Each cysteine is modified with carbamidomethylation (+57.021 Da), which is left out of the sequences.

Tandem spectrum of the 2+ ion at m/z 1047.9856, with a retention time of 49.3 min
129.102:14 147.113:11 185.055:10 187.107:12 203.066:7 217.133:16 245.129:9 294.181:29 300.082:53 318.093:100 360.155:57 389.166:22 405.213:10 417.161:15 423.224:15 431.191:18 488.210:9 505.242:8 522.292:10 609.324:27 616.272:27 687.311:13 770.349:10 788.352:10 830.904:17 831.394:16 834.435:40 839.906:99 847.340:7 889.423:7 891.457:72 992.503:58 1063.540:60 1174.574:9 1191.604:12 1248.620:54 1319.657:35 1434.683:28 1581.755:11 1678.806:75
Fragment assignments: 129.102: y1-H2O, 147.113: y1, 185.055: b2-H2O, 187.107: int(SV), 203.066: b2, 217.133: int(PF-CO), 245.129: int(PF), 294.181: y2, 300.082: b3-H2O, 318.093: b3, 360.155: int(PFD), 389.166: a4, 405.213: y3-H2O, 417.161: b4, 423.224: y3, 431.191: int(PFDA), 488.210: int(PFDAG), 522.292: y4, 609.324: y5, 616.272: int(PFDAGQ), 830.904: y17-H2O++, 831.394: y17-NH3++, 834.435: y8, 839.906: y17++, 847.340: b8, 891.457: y9, 992.503: y10, 1063.540: y11, 1174.574: y12-NH3, 1191.604: y12, 1248.620: y13, 1319.657: y14, 1434.683: y15, 1581.755: y16, 1678.806: y17
Best hit: DSDVPFDAGQATGPGASVEFK, near certain, 99%
Chemical formula: C91H135N23O34; Calculated monoisotopic mass: 2093.9542 Da; Mass error: +1.2 ppm; Explained intensity: 96%; Cleavages seen: 17 of 20; Order not fixed by the main ion series: D1-S2, P14-A16

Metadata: The protease here was trypsin. Fragment ions were generated by HCD.